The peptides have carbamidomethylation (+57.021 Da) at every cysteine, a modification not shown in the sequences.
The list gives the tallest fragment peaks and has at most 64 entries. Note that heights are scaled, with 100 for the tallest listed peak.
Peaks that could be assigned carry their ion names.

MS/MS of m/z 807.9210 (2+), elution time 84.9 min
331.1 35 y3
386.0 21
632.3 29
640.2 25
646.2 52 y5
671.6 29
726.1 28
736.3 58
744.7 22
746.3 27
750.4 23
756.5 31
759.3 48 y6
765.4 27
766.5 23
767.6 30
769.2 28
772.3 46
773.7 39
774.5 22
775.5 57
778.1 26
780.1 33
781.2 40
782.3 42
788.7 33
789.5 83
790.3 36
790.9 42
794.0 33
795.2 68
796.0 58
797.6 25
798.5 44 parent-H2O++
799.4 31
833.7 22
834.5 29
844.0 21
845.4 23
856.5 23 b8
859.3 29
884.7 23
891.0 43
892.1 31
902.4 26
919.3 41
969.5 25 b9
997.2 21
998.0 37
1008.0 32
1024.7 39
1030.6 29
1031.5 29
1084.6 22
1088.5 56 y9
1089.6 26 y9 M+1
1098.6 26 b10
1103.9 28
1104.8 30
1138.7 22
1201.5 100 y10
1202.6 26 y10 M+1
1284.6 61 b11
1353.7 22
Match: VSNIIDDVLEWSPK - 0.90
Mods: none | Elemental formula: C73H115N17O24 | Precursor error: -1.6 ppm | Share of listed intensity explained: 23% | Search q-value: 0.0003 | Order taken from the database: V1-I4, D6-V8, S12-K14

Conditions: The peptides come from proteins digested with trypsin. The method of fragmentation was CID. Fragment masses are of low resolution, good to about 0.5 m/z.